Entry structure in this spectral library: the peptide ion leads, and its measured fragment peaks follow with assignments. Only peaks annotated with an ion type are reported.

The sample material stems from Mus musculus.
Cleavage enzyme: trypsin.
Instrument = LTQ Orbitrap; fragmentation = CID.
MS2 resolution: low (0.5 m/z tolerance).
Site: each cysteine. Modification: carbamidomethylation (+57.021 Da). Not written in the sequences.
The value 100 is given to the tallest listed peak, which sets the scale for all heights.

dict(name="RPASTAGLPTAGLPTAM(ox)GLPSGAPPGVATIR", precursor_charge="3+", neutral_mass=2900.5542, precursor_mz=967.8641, masses=[406.11,562.09,754.65,805.92,810.68,811.66,834.25,855.42,881.84,890.89,911.68,938.73,952.82,1023.83,1037.82,1046.80,1074.98,1122.72,1123.74,1193.75,1194.79,1221.92,1257.35,1292.95,1780.01,1781.02], heights=[6,14,8,6,31,15,11,16,25,100,6,8,6,4,8,37,11,67,44,12,8,9,4,3,5,4], ion=["y8²⁺","y12²⁺","b8","b17²⁺","y8","y8+i","b18²⁺","y18²⁺","y9 or b19-H2O²⁺","b19²⁺","y19²⁺","y10","b10","b11","b23-H2O²⁺","b23²⁺","y23²⁺","y12","y12+i","b13","b13+i","b27²⁺","b28²⁺","y14","b19","b19+i"])
Probability: 0.99